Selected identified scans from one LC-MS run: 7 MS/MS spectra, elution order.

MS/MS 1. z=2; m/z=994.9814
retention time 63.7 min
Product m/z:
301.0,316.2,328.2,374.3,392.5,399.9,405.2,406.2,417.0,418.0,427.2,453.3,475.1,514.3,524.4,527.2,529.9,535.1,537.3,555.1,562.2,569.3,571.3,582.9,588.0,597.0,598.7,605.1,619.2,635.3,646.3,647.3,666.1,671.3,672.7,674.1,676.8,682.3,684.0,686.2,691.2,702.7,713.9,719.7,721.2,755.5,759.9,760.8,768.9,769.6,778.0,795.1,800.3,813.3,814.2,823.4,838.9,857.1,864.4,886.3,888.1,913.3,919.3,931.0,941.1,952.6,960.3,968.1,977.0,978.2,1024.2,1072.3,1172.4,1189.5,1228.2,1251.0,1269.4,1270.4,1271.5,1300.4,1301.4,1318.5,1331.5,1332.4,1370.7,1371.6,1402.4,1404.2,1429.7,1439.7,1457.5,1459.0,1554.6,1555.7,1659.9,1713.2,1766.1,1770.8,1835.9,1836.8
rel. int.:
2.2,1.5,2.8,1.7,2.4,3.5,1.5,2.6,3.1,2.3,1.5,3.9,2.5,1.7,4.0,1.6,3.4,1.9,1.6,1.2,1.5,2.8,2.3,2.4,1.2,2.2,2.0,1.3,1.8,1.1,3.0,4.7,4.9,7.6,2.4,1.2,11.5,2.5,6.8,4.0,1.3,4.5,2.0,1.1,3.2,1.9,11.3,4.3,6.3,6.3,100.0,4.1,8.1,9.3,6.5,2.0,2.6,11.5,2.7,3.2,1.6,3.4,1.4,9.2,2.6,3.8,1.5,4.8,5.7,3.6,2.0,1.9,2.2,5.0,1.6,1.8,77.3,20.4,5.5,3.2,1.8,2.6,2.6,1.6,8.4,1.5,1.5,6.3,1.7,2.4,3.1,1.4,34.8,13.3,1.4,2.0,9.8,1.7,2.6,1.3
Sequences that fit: {"EFSAPSTPTGTLEFAGGDAK(+6.02)": 0.99}
Interpreted peaks: b4-18 (417.0), y7 (671.3), y14-18(2+) (676.8), y16(2+) (778.0), y8 (800.3), y17(2+) (813.3), y18(2+) (857.1), y9 (913.3), b12 (1189.5), y13 (1269.4), y13 M+1 (1270.4), b13 (1318.5), y14 (1370.7), y14 M+1 (1371.6), y15-18 (1439.7), y15 (1457.5), y16 (1554.6), y16 M+1 (1555.7)

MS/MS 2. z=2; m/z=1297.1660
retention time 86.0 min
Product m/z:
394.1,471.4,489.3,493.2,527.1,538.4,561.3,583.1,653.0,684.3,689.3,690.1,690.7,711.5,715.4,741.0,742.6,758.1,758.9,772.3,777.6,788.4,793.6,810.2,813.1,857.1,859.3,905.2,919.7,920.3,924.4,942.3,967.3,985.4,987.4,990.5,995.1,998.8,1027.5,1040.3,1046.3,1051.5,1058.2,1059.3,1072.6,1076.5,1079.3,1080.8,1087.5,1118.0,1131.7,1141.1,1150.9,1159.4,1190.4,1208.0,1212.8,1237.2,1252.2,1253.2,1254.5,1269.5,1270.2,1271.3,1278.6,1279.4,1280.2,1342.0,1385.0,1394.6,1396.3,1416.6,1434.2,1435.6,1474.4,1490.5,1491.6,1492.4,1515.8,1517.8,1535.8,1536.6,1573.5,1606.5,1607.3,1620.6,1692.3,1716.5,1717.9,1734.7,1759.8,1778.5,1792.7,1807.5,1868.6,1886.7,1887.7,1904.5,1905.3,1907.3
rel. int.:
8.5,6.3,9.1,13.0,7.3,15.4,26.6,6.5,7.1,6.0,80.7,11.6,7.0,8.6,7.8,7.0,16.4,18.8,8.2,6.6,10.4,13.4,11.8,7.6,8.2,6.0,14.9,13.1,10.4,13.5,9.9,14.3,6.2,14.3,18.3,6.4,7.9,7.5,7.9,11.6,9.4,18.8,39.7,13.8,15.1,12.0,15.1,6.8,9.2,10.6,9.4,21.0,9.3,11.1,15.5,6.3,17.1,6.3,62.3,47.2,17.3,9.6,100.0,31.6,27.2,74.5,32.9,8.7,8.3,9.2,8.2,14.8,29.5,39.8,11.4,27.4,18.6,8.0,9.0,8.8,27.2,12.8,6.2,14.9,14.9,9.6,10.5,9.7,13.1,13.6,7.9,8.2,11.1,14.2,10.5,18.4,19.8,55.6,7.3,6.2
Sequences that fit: {"SILIDESTQATEPEC(+57.02)MVPVVLGAK(+6.02)": 0.99}
Interpreted peaks: y4 (394.1), y5 (493.2), y7 (689.3), b7 (758.1), b7 M+1 (758.9), y8 (788.4), b8 (859.3), b9 (987.4), b10-18 (1040.3), b10 (1058.2), b10 M+1 (1059.3), y10 (1079.3), b11 (1159.4), y11-18 (1190.4), y13-18 (1416.6), y14 (1535.8), y14 M+1 (1536.6), y15 (1606.5), y15 M+1 (1607.3), y16 (1734.7), b17-18 (1886.7), b17-18 M+1 (1887.7), b17 (1904.5)

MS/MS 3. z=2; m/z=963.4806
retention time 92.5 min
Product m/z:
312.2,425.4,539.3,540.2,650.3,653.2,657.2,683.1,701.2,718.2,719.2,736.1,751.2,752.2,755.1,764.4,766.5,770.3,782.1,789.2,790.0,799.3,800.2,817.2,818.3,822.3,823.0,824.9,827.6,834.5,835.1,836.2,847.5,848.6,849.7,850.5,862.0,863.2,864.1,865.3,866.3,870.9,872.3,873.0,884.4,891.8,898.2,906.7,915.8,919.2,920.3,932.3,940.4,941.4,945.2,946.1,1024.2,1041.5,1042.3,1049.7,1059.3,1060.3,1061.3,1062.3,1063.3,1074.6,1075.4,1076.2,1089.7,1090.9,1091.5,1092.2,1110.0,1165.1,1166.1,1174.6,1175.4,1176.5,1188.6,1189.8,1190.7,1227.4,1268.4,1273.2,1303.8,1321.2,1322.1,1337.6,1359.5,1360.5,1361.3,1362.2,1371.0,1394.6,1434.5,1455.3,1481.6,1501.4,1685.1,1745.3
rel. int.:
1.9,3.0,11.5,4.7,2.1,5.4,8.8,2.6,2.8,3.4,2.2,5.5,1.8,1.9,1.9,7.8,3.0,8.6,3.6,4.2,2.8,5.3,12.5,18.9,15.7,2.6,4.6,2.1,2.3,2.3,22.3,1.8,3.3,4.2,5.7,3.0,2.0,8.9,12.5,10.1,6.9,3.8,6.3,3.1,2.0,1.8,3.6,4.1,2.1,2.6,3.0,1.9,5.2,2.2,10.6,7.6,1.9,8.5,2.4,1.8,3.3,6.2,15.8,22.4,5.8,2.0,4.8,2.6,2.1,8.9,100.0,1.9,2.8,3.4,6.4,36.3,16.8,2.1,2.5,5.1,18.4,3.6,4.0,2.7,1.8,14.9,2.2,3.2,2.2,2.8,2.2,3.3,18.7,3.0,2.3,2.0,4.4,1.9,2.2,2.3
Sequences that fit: {"NASGDSGFVPNNILDIMR(+6.02)": 0.99}
Interpreted peaks: y3 (425.4), y5 (653.2), b8-18 (718.2), b8 (736.1), y6 (766.5), b9-18 (817.2), b9 (835.1), b9 M+1 (836.2), y7-17 (863.2), y16(2+) (870.9), b10 (932.3), y9-17 (1074.6), y9 (1091.5), y10 (1190.7), y11 (1337.6), y12 (1394.6), y13 (1481.6)

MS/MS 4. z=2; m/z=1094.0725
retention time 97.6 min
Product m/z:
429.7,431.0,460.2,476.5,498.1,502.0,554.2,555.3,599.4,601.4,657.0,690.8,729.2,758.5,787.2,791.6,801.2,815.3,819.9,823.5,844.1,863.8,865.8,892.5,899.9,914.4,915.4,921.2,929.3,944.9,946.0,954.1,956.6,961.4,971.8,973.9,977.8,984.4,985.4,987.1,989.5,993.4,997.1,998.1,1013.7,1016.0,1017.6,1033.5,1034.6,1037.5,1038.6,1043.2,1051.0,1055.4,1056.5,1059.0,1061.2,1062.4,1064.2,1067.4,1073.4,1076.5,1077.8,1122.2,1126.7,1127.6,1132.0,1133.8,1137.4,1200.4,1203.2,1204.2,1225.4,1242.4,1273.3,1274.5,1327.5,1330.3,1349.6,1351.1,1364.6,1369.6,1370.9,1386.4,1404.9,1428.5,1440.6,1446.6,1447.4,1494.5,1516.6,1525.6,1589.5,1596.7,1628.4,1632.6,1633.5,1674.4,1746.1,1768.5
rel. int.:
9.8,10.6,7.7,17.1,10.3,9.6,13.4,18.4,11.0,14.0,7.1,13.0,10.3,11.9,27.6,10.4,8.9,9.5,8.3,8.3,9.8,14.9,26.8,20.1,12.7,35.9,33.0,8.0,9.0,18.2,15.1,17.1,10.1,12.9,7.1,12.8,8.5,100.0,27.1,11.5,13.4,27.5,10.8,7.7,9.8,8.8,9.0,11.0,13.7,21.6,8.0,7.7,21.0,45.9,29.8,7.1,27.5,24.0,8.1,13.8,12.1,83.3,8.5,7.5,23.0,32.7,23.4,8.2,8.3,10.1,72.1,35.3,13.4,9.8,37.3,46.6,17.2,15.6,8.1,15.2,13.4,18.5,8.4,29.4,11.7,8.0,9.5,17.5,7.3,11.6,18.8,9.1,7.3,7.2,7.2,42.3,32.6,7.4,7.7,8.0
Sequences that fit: {"AVAAELPYVFAAPESFEELK(+6.02)": 0.99}
Interpreted peaks: a8 (787.2), b8 (815.3), b9 (914.4), y8 (984.4), y8 M+1 (985.4), b10-18 (1043.2), y9 (1055.4), y9 M+1 (1056.5), y19(2+) (1059.0), b10 (1061.2), b12 (1203.2), b12 M+1 (1204.2), y11 (1273.3), b15 (1516.6), y14 (1632.6), y14 M+1 (1633.5)

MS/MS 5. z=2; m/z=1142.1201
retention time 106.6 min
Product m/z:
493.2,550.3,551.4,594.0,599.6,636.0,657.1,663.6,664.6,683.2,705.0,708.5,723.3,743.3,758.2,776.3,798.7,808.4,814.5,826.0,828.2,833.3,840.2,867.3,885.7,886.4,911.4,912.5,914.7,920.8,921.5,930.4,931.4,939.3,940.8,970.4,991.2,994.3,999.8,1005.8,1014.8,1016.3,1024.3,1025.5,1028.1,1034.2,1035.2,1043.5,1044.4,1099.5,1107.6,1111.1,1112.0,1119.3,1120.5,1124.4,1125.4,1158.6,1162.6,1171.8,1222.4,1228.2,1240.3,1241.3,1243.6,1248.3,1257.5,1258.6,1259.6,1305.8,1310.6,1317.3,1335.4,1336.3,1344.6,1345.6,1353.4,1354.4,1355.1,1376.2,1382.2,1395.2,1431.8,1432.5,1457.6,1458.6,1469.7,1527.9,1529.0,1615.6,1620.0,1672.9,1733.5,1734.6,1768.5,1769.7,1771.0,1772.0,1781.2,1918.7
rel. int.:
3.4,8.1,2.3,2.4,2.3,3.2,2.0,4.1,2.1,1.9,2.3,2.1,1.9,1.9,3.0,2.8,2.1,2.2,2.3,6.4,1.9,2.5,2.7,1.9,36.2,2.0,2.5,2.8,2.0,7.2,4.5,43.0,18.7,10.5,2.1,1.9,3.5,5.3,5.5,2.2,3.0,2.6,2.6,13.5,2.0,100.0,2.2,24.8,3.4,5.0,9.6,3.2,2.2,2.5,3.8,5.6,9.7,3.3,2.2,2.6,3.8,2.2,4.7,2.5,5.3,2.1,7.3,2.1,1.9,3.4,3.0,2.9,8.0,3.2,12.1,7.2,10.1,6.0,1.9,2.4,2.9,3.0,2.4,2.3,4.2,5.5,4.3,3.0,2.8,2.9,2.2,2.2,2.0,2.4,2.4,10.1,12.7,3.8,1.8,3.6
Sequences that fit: {"SEPEAPGSALSVDLPGLLGQLAR(+6.02)": 0.99}
Interpreted peaks: y4 (493.2), y5 (550.3), y5 M+1 (551.4), y7 (776.3), y8 (833.3), y18(2+) (885.7), y9 (930.4), y9 M+1 (931.4), b10 (939.3), y21(2+) (1034.2), y10 (1043.5), y10 M+1 (1044.4), b12 (1125.4), y11 (1158.6), b13-18 (1222.4), y12 (1257.5), y12 M+1 (1258.6), b14-18 (1335.4), b14-18 M+1 (1336.3), y13 (1344.6), y13 M+1 (1345.6), b14 (1353.4), b14 M+1 (1354.4), b15-18 (1432.5), y17 (1672.9), y18 (1769.7)

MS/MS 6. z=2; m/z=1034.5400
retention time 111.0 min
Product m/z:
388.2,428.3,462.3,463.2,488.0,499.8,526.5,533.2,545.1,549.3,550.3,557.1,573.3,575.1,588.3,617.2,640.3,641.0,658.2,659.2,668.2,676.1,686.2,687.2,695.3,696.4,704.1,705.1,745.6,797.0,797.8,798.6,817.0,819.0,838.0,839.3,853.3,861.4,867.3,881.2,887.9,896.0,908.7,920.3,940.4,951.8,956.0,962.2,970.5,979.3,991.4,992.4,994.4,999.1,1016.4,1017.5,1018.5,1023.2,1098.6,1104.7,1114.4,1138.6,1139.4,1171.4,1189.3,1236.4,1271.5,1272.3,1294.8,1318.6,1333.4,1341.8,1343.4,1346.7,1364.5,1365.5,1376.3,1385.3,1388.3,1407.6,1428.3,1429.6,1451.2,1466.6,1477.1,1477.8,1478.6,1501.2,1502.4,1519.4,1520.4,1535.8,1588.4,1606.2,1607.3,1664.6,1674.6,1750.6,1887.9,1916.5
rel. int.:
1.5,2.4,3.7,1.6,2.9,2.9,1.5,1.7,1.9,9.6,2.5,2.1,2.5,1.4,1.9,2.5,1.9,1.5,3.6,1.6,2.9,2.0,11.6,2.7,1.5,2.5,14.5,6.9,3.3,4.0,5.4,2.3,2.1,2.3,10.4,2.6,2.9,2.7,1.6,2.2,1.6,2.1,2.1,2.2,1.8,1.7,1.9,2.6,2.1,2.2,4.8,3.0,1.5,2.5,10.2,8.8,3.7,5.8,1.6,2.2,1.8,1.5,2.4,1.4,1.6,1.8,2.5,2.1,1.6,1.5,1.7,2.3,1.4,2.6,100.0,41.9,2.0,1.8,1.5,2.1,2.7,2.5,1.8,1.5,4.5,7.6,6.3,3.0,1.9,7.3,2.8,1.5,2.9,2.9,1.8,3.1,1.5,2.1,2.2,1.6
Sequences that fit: {"MGESWIPEDLLTFSPVLK(+6.02)": 0.99}
Interpreted peaks: y4 (462.3), y5 (549.3), y5 M+1 (550.3), a6 (676.1), b6-18 (686.2), b6-18 M+1 (687.2), y6 (696.4), b6 (704.1), b6 M+1 (705.1), b11 (1271.5), b11 M+1 (1272.3), y12-18 (1346.7), y12 (1364.5), y12 M+1 (1365.5), y13 (1477.8), y13 M+1 (1478.6), b13 (1519.4), b13 M+1 (1520.4)

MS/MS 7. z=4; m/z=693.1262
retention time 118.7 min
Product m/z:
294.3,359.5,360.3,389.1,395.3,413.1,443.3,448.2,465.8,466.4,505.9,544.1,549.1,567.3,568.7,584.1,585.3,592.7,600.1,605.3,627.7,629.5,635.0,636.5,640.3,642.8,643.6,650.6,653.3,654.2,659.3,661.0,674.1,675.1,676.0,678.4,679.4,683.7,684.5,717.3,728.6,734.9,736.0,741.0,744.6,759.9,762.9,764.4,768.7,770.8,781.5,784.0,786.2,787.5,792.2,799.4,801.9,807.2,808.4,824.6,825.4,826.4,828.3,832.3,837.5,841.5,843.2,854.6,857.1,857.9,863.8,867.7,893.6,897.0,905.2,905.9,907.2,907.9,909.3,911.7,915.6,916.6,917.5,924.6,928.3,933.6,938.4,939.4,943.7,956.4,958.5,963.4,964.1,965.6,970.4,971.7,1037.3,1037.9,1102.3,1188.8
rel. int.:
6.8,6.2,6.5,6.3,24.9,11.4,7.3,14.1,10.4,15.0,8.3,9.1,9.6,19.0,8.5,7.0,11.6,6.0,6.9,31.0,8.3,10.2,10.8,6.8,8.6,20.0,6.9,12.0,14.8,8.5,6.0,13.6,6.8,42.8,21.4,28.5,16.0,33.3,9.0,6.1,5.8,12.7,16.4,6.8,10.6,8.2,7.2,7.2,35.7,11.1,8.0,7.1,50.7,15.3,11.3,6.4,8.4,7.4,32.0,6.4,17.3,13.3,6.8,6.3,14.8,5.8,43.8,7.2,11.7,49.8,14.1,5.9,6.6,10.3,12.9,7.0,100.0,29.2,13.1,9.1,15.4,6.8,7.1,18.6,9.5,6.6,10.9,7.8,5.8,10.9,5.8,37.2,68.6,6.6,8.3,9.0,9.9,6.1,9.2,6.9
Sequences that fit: {"IK(+6.02)EDEDDK(+6.02)TVMDLAVVLFETATLR(+6.02)": 0.99}
Interpreted peaks: y2 (294.3), y3 (395.3), y4-18 (448.2), y4 (466.4), y5 (567.3), b16(3+) (605.3), b20(3+) (768.7), b14(2+) (808.4), y7-18 (825.4), b15(2+) (857.9), b16(2+) (907.2), y8 (956.4), b17(2+) (964.1), b19(2+) (1102.3)

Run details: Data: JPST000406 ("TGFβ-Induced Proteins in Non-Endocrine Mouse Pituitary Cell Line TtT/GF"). The sample was obtained from Mus musculus. The sample: strain: TtT/GF; material: cultured cells; silac mix: vehicle (light) and SB431542 TGFβ receptor I inhibitor (heavy); fraction: fraction 2. Protease for the digest: trypsin. Run on LTQ Orbitrap. Fragment m/z values are accurate only to about 0.5.